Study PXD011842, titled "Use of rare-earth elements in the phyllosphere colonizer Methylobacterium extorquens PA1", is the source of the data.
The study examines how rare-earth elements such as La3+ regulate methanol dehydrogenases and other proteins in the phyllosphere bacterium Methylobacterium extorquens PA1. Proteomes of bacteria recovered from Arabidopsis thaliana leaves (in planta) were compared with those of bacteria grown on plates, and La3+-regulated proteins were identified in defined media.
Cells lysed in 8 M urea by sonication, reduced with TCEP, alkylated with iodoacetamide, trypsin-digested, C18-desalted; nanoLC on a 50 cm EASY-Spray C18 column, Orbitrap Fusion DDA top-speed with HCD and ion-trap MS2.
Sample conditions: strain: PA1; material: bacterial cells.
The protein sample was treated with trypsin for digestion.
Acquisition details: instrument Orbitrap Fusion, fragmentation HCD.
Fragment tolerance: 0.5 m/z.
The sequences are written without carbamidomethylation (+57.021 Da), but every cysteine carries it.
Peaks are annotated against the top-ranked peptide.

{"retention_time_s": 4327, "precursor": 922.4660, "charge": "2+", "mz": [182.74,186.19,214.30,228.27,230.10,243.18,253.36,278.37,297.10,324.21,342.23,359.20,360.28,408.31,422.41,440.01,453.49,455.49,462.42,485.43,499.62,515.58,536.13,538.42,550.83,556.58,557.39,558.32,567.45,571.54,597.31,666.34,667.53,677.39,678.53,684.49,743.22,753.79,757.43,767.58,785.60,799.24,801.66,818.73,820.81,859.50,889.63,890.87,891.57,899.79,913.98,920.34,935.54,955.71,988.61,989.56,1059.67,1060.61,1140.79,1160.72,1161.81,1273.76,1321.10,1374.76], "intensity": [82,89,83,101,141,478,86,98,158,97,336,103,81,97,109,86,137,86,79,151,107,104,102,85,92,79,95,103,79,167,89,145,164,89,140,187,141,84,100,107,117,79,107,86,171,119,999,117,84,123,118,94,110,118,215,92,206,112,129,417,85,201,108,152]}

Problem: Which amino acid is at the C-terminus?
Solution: R, arginine.

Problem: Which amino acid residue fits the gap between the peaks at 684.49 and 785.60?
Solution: The gap equals 101.11 and corresponds to threonine (T), which has a residue mass of 101.05.

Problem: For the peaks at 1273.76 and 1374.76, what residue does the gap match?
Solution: The step is 101.00; threonine (T) has residue mass 101.05 and matches it.

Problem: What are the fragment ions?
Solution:
y5: 677.39
y7 +PD: 889.63
y8 +V: 988.61
y9 +A: 1059.67
y10 +T: 1160.72
y11 +L: 1273.76
y12 +T: 1374.76
y14^2 +VQ: 801.66
b3 +GGQ: 243.18
b4 +V: 342.23
b6 +QT: 571.54
b7 +L: 684.49
b8 +T: 785.60
b10 +AV: 955.71
b4-H2O: 324.21
b5-NH3: 453.49
b7-NH3: 667.53
b8-H2O: 767.58
y8 iso1: 989.56
y9 iso1: 1060.61
y10 iso1: 1161.81

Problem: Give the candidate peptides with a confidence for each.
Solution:
#1 GGQVQTLTAVPDMIEER, 99%

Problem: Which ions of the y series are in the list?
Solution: y5, y7, y8, y9, y10, y11, y12 and y14.

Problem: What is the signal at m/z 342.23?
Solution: That peak, m/z 342.23, is b4: the first 4 residues (GGQV), charge 1+.

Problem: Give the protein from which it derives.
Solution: Zinc metalloprotease (rseP, A0A1P8QV53), residues 205 to 221.